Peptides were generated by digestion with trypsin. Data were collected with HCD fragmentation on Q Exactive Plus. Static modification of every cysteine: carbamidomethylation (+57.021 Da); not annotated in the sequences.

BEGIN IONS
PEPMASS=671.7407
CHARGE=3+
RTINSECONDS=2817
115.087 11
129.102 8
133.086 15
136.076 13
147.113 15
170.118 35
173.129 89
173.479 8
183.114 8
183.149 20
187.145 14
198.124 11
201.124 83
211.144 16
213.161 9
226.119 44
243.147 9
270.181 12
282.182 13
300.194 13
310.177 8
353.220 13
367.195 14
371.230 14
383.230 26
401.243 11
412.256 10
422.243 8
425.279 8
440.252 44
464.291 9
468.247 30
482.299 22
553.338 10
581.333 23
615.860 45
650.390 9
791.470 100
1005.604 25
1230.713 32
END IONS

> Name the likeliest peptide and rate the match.
1. SLVTVLGIPQK(+86.04)PIITGYK [good]

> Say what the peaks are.
y1-H2O 129.102, Imm-Y 136.076, y1 147.113, a2 173.129, b2-H2O 183.114, IP-CO internal 183.149, PQ-CO internal 198.124, b2 201.124, IP internal 211.144, LV internal 213.161, PQ internal 226.119, VLG internal 270.181, b3-H2O 282.182, b3 300.194, y2 310.177, y3 367.195, TVLG internal 371.230, b4-H2O 383.230, b4 401.243, K(+86.04)PI internal 425.279, PQK(+86.04) internal 440.252, y4 468.247, b5-H2O 482.299, IPQK(+86.04) internal 553.338, y5 581.333, y10++ 615.860, PQK(+86.04)PI internal 650.390, y7 791.470, y8 1005.604, y10 1230.713